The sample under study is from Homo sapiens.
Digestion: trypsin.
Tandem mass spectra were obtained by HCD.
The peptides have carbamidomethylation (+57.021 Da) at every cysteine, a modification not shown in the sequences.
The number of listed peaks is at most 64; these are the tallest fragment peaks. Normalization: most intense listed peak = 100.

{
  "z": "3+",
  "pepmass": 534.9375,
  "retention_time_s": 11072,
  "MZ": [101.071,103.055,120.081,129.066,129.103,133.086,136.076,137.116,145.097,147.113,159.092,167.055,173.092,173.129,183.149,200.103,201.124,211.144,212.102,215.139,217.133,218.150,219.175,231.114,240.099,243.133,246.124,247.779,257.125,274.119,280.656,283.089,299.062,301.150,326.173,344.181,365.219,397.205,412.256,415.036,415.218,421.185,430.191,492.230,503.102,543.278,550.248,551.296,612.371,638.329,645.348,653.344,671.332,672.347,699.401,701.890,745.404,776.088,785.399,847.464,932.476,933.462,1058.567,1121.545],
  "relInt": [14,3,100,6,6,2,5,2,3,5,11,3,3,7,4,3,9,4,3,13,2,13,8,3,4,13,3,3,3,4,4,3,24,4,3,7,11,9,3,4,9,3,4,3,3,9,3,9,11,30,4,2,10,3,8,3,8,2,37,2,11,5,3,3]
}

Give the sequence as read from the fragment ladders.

Charge 3+ and m/z 534.9375 put the neutral mass of the precursor at 1601.791 Da.

y series read C-terminus first; origin at water plus a proton (19.018):
y1 147.113: +128.095 = K
y2 218.150: +71.037 = A
y3 365.219: +147.069 = F
y4 551.296: +186.077 = W
y5 638.329: +87.033 = S
y6 785.399: +147.070 = F
y7 932.476: +147.077 = F
Difference between MH+ and the last y ion: 670.32 = an open gap

Stepping through the b ions from the N-terminus, beginning from a proton (1.007):
b2 243.133: +242.126 = a mass that would fit E + L/I, or K + N
b3 344.181: +101.048 = T
b4 415.218: +71.037 = A
b5 543.278: +128.060 = Q
b6 671.332: +128.054 = Q

What the steps support is <242.126>TAQQFFSWFAK; they leave the rest open.

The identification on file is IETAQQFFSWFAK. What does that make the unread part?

242.126: IE, 242.127 by calculation
Calculated mass 1601.788 Da; observed 1601.791 Da.

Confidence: 0.99
Annotation:
imm. Q	101.071
imm. F	120.081
y1-H2O	129.103
int. TA-CO	145.097
y1	147.113
imm. W	159.092
int. TA	173.092
int. AQ	200.103
y2-NH3	201.124
a2	215.139
y2	218.150
b2	243.133
int. SW-CO	246.124
int. QQ	257.125
int. SW	274.119
int. TAQ	301.150
b3-H2O	326.173
b3	344.181
y3	365.219
b4-H2O	397.205
b4	415.218
int. FSW	421.185
int. ETAQ	430.191
b5	543.278
y4	551.296
y5	638.329
b6	671.332
y6	785.399
y7	932.476